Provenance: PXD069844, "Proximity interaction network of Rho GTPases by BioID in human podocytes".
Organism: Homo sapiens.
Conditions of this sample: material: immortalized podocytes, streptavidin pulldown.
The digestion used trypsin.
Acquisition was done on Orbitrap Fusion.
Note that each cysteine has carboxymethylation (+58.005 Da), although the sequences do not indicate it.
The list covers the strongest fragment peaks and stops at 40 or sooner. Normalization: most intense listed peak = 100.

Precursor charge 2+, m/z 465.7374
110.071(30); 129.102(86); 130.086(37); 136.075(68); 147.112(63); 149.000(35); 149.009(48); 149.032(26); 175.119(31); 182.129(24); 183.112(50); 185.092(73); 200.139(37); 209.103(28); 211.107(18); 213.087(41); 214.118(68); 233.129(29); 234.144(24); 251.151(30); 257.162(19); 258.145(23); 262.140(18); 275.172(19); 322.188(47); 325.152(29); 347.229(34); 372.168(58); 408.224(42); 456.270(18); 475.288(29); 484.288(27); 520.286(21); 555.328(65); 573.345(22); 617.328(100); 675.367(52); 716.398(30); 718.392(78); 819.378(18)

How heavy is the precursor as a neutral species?
929.460 Da. Working: subtract the proton mass 1.00728 from the m/z, then multiply by 2.

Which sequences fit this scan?
DPYAHLSK
ID confidence: 0.99
Runners-up: none in contention

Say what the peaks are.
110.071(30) imm. H; 129.102(86) y1-18; 130.086(37) y1-17; 136.075(68) imm. Y; 147.112(63) y1; 149.000(35) ?; 149.009(48) ?; 149.032(26) ?; 175.119(31) ?; 182.129(24) ?; 183.112(50) ?; 185.092(73) a2; 200.139(37) ?; 209.103(28) ?; 211.107(18) ?; 213.087(41) b2; 214.118(68) ?; 233.129(29) ?; 234.144(24) y2; 251.151(30) ?; 257.162(19) ?; 258.145(23) ?; 262.140(18) ?; 275.172(19) ?; 322.188(47) internal AHL; 325.152(29) ?; 347.229(34) y3; 372.168(58) internal YAH; 408.224(42) y7^2+; 456.270(18) ?; 475.288(29) ?; 484.288(27) y4; 520.286(21) ?; 555.328(65) y5; 573.345(22) ?; 617.328(100) ?; 675.367(52) ?; 716.398(30) ?; 718.392(78) y6; 819.378(18) ?

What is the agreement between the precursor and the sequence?
The m/z should be 465.7376 in theory, so the error is -0.5 ppm.

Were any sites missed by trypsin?
Zero missed sites.

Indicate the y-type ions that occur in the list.
y1, y2, y3, y4, y5, y6 and y7.